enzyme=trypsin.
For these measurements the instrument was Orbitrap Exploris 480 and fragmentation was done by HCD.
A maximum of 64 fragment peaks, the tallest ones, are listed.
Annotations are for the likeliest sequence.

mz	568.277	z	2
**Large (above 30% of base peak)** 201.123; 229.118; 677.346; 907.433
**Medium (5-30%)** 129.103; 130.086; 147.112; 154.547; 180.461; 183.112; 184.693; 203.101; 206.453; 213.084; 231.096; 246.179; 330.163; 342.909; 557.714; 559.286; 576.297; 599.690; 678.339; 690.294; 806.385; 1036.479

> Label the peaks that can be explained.
a_2 201.12; y_8 907.43; b_2 229.12; y_6 677.35; y_7 806.39; internal-ET-CO 203.10; internal-ET 231.10; y_1 147.11; y_1-H2O 129.10; y_5 576.30; y_2 246.18; y_9 1036.48; internal-ET-H2O 213.08; y_1-NH3 130.09; b_3 330.16

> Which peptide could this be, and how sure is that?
{"VETETSNEVK": 0.99}